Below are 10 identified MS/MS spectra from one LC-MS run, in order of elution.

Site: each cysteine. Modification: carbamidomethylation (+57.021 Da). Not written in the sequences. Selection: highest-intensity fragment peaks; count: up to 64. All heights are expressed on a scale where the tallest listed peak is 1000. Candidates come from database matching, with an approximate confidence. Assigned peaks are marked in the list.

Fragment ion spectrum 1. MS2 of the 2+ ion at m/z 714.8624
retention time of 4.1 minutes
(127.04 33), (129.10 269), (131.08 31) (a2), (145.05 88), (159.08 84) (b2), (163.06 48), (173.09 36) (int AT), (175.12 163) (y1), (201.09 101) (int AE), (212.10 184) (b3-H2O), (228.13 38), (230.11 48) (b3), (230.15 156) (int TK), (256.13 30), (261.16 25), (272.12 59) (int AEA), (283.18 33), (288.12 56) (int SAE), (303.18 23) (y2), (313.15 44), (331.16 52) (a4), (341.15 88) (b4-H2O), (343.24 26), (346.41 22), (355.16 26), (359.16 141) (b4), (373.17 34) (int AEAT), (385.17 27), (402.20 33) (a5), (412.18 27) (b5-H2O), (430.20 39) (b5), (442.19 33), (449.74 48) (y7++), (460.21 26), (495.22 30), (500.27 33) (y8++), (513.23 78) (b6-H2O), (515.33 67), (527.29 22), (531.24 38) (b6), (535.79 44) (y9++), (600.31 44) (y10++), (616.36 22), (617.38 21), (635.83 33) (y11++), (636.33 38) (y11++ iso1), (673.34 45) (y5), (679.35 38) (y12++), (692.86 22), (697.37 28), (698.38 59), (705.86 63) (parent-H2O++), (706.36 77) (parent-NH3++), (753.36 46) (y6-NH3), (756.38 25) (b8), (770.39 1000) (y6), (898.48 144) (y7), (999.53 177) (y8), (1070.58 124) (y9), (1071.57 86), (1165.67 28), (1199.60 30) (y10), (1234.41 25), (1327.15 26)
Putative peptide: ASAEATKPNQQQR
Confidence in the match: very strong, 99%
Mods: none; Bonds covered: 10 of 12; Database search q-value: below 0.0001; From protein: Uncharacterized protein (CHLRE_08g364000v5, A0A2K3DGQ3); Organism: Chlamydomonas reinhardtii; Measured neutral mass: 1427.710 Da

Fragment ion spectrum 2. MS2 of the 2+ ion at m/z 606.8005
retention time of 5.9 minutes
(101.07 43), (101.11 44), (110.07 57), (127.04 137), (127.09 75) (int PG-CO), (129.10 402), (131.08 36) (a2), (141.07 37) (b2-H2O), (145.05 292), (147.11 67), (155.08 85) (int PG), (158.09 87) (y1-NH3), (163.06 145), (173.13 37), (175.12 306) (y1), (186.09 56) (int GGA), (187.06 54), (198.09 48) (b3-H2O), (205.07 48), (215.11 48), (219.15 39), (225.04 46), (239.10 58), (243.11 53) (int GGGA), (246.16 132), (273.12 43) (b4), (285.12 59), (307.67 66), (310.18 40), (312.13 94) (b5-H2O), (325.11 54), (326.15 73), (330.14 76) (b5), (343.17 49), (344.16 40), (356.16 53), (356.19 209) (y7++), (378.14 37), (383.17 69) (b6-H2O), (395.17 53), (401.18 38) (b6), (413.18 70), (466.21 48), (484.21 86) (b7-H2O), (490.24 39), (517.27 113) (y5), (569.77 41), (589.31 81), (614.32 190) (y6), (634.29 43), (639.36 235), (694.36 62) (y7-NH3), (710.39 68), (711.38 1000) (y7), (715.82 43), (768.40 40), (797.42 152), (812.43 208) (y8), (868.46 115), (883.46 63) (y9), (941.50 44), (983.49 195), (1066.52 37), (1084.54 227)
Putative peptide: ASGGGATPPPGSTR
Confidence in the match: very strong, 99%
Mods: none; Bonds covered: 7 of 13; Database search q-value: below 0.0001; From protein: EF-hand domain-containing protein (CHLRE_02g141700v5, A0A2K3E450); Organism: Chlamydomonas reinhardtii; Measured neutral mass: 1211.586 Da

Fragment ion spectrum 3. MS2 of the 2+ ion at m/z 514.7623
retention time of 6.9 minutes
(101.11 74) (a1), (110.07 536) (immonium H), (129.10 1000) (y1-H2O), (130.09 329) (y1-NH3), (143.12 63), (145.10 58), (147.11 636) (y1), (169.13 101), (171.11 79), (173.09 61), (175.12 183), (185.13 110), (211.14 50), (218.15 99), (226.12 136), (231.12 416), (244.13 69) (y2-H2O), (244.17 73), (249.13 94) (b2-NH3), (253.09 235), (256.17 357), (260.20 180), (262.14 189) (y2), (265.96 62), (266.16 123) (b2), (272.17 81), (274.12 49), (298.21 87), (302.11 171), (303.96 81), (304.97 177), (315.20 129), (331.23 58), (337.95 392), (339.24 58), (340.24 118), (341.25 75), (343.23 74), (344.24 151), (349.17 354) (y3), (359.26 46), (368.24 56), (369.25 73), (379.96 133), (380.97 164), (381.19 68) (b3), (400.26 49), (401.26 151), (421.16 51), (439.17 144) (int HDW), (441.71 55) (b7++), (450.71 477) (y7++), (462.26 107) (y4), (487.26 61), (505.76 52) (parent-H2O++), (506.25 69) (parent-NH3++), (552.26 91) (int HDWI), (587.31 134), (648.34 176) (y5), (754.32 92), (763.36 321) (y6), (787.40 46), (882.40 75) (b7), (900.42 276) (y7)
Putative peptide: KHDWISDK
Confidence in the match: very strong, 99%
Mods: none; Bonds covered: 7 of 7; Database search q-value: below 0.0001; From protein: Uncharacterized protein (CHLRE_10g424250v5, A8ICC1); Organism: Chlamydomonas reinhardtii; Measured neutral mass: 1027.510 Da

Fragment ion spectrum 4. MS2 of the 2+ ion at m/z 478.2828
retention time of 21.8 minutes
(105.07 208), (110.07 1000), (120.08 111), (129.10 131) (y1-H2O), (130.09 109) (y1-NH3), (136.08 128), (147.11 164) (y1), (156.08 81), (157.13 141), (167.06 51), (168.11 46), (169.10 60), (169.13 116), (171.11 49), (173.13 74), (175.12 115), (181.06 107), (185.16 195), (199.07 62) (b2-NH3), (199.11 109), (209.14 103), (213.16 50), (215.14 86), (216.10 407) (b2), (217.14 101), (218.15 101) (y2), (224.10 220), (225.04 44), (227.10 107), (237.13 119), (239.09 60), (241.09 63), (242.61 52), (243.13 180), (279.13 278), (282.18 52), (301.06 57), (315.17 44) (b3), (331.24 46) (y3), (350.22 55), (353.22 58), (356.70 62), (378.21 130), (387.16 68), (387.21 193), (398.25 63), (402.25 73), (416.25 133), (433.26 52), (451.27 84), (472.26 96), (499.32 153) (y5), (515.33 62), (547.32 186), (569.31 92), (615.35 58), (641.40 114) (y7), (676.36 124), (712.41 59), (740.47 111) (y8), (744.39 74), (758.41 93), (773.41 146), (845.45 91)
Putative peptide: SQVAAPALAK
Confidence in the match: very strong, 99%
Mods: none; Bonds covered: 6 of 9; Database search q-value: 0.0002; From protein: AAA+ ATPase domain-containing protein (CHLRE_02g107350v5, A0A2K3E2Q0); Organism: Chlamydomonas reinhardtii; Measured neutral mass: 954.551 Da

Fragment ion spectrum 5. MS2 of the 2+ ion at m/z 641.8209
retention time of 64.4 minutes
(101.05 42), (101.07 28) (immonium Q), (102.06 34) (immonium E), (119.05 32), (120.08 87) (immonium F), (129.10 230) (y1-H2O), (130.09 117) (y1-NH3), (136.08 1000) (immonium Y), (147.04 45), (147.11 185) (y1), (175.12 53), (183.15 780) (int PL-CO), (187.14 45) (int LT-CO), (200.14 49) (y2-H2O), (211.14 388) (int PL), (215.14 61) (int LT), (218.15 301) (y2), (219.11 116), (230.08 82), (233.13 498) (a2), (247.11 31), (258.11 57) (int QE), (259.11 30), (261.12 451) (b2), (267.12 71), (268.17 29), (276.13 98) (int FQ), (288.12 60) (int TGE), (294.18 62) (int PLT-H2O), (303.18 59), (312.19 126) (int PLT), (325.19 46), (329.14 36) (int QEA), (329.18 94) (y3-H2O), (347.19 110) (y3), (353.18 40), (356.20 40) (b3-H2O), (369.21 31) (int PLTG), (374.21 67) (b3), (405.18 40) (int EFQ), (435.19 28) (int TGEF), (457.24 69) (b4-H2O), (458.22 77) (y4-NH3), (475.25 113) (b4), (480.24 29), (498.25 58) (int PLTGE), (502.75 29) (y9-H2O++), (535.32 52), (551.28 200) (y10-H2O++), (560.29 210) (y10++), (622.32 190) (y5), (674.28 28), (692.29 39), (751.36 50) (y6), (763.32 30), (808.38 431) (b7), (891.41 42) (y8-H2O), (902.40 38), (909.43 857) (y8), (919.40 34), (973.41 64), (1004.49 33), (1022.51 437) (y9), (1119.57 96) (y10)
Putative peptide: YPLTGEFQEAK
Confidence in the match: very strong, 99%
Mods: none; Bonds covered: 10 of 10; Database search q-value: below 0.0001; From protein: Uncharacterized protein (CHLRE_04g217914v5, A0A2K3DTF4); Organism: Chlamydomonas reinhardtii; Measured neutral mass: 1281.627 Da

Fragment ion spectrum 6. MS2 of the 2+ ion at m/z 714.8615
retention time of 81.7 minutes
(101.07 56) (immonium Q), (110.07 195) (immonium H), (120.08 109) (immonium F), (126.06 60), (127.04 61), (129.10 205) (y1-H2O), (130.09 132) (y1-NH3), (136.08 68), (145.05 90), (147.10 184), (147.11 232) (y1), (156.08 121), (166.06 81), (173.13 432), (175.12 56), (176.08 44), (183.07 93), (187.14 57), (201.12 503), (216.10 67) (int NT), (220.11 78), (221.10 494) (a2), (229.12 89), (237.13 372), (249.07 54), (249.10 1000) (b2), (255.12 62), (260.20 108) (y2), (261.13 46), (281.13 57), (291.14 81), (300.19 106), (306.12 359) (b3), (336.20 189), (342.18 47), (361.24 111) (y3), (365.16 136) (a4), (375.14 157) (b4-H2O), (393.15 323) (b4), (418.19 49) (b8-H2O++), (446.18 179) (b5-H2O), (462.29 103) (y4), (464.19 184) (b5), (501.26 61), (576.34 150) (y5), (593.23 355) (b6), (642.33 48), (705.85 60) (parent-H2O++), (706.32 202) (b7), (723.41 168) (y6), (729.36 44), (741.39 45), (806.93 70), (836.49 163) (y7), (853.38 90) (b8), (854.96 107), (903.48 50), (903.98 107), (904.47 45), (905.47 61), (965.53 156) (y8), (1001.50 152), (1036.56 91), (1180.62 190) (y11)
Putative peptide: (pyro)-QHGSAELFNTTLK
Confidence in the match: very strong, 99%
Mods: cyclisation to pyroglutamate on the N-terminus; Bonds covered: 11 of 12; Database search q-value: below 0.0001; From protein: Nephrocystin 3-like N-terminal domain-containing protein (CHLRE_01g039500v5, A0A2K3E799); Organism: Chlamydomonas reinhardtii; Measured neutral mass: 1427.708 Da

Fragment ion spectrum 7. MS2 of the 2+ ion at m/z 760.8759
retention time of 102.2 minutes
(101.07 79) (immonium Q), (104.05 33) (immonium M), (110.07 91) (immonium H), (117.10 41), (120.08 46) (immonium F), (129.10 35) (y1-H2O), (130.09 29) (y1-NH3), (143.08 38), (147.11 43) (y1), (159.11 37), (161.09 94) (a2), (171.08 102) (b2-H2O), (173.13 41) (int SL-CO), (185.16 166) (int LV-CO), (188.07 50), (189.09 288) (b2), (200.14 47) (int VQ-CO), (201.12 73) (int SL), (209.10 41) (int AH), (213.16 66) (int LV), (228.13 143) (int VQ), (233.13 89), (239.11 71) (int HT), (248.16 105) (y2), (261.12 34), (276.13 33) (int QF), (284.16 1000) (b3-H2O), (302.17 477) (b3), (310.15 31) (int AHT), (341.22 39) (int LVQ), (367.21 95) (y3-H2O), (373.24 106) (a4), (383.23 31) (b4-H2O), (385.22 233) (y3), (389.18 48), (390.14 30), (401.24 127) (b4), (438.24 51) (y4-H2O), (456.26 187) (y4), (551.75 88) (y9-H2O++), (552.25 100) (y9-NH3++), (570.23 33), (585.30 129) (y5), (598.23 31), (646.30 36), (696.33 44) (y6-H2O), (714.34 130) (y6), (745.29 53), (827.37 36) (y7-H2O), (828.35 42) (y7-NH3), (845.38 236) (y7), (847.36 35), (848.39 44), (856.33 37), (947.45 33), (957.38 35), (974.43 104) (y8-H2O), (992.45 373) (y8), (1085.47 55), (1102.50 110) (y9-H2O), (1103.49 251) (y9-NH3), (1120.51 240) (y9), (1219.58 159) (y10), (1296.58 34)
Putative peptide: TSLVQFMEEAHTK
Confidence in the match: very strong, 99%
Mods: none; Bonds covered: 11 of 12; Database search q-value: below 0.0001; Measured neutral mass: 1519.737 Da

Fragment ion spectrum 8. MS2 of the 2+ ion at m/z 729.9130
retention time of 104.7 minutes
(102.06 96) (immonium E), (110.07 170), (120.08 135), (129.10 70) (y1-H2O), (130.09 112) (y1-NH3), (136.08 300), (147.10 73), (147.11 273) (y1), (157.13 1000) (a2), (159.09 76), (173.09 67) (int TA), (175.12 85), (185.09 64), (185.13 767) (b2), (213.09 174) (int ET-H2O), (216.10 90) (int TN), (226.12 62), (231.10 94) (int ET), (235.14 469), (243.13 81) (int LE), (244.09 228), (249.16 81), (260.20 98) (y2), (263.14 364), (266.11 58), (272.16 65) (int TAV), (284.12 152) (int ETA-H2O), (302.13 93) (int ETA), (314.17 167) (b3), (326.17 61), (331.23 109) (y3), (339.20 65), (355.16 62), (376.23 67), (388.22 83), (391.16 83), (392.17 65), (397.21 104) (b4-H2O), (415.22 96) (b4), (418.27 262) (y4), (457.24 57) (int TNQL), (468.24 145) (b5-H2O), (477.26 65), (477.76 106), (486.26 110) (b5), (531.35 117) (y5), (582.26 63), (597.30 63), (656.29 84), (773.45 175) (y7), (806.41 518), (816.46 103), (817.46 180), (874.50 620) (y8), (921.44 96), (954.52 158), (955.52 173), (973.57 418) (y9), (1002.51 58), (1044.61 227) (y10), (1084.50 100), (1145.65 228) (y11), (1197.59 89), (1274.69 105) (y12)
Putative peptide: ALETAVTNQLSAIK
Confidence in the match: very strong, 99%
Mods: none; Bonds covered: 11 of 13; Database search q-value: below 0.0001; Measured neutral mass: 1457.811 Da

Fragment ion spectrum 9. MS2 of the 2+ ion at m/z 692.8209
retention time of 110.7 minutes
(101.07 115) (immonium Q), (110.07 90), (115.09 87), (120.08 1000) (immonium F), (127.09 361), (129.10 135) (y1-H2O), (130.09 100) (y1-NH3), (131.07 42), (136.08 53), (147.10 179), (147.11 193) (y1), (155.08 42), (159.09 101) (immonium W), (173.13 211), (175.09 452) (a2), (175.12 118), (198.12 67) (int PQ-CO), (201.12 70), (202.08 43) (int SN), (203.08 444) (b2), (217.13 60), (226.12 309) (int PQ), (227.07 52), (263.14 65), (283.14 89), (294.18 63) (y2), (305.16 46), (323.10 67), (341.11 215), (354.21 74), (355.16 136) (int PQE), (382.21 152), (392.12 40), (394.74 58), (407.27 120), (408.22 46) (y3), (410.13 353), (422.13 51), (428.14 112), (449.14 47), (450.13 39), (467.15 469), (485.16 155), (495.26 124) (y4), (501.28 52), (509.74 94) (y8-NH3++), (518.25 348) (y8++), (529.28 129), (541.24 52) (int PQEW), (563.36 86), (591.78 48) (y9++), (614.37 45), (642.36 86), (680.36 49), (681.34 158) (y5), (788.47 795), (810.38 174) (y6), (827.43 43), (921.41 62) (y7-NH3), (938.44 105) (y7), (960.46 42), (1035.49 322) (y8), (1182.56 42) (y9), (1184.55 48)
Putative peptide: AMFPQEWSNFK
Confidence in the match: very strong, 99%
Mods: none; Bonds covered: 9 of 10; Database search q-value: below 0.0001; From protein: 1,3-beta-glucan synthase (CHLRE_13g574900v5, A0A2K3CZX6); Organism: Chlamydomonas reinhardtii; Measured neutral mass: 1383.627 Da

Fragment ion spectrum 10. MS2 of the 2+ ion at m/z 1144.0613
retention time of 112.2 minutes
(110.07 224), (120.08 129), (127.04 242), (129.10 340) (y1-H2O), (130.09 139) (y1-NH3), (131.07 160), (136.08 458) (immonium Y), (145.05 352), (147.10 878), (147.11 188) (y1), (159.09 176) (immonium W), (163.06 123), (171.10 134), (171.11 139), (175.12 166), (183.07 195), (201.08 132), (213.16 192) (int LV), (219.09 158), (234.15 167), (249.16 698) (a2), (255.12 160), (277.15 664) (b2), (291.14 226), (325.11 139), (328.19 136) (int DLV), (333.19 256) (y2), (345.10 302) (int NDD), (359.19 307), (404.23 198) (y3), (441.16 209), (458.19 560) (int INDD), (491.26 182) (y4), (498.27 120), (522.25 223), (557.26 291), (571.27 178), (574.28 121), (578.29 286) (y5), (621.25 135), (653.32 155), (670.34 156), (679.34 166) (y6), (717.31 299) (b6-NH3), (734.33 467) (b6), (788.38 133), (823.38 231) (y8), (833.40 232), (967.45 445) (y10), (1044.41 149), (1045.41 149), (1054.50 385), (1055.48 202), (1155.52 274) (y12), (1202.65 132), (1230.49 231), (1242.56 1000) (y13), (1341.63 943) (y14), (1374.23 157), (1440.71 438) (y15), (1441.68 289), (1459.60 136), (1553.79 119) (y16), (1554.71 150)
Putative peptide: LYINDDLVVSTSGSGSTSSAWK
Confidence in the match: very strong, 99%
Mods: none; Bonds covered: 14 of 21; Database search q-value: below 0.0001; From protein: Fibrocystin-L (CHLRE_07g340450v5, A0A2K3DKH4); Organism: Chlamydomonas reinhardtii; Measured neutral mass: 2286.108 Da

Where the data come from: The sample was obtained from Chlamydomonas reinhardtii. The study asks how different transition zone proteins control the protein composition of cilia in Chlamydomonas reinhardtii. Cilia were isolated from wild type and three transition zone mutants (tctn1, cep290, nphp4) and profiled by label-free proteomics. Digestion protease: trypsin. Instrument = Q Exactive HF; fragmentation = HCD.